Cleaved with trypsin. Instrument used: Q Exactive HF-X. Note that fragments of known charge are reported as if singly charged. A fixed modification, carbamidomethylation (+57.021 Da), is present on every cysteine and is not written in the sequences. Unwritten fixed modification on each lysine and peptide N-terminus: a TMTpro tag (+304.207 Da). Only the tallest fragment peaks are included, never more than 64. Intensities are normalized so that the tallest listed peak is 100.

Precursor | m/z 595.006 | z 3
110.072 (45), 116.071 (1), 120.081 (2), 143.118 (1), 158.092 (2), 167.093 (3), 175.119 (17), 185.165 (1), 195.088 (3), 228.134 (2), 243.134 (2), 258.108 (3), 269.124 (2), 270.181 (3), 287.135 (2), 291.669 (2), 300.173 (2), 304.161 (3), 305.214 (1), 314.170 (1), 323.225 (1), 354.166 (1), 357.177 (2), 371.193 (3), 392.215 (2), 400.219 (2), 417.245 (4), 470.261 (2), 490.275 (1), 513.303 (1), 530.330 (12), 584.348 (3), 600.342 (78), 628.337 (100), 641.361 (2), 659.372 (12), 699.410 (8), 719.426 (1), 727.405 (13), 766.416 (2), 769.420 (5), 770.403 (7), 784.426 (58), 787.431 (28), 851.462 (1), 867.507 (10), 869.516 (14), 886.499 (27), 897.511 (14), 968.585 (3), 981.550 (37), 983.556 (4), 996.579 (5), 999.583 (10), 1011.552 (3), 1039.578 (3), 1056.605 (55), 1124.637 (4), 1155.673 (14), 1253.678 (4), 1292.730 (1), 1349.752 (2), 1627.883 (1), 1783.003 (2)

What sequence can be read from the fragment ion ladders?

The 3+ precursor ion, m/z 595.006, has neutral mass 1781.996 Da.

y series, read from the C-terminus, beginning at water plus a proton (19.018):
y1 175.119: +156.101 = R
y2 304.161: +129.042 = E
y3 417.245: +113.084 = L/I
y4 530.330: +113.085 = L/I
y5 659.372: +129.042 = E
y6 787.431: +128.059 = Q
y7 886.499: +99.068 = V
y8 999.583: +113.084 = L/I
y9 1056.605: +57.022 = G
y10 1155.673: +99.068 = V
y11 1292.730: +137.057 = H
y12 1349.752: +57.022 = G
From the last y ion up to MH+: 433.25 = E with the terminal +304.21

Stepping through the b ions from the N-terminus, beginning from a proton (1.007):
b? 628.337: +627.330 = possibly H + W, after taking off the terminal +304.21
b? 727.405: +99.068 = V
b? 784.426: +57.021 = G
b? 897.511: +113.085 = L/I
b? 996.579: +99.068 = V
b? 1124.637: +128.058 = Q
b? 1253.678: +129.041 = E

The peptide EGHVGLVQELLER is the match, with a theoretical mass of 1781.996 Da. The ladders do not distinguish L from I.

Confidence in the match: 0.99
Ions assigned: 175.119 = y1, 304.161 = y2, 417.245 = y3, 530.330 = y4, 659.372 = y5, 787.431 = y6, 886.499 = y7, 999.583 = y8, 1056.605 = y9, 1155.673 = y10, 1292.730 = y11, 1349.752 = y12, 628.337 = b3, 727.405 = b4, 784.426 = b5, 897.511 = b6, 996.579 = b7, 1124.637 = b8, 1253.678 = b9, 158.092 = y1-NH3, 287.135 = y2-NH3, 400.219 = y3-NH3, 513.303 = y4-NH3, 641.361 = y5-H2O, 769.420 = y6-H2O, 770.403 = y6-NH3, 1039.578 = y9-NH3, 766.416 = b5-H2O, 600.342 = a3, 699.410 = a4, 869.516 = a6, 968.585 = a7, 1783.003 = precursor, 167.093 = GH-CO internal, 195.088 = GH internal, 228.134 = VQ internal, 243.134 = EL internal, 258.108 = QE internal, 270.181 = VGL internal, 357.177 = VQE internal, 371.193 = QEL internal, 470.261 = LVQE internal, 110.072 = imm(H), 305.214 = whole tag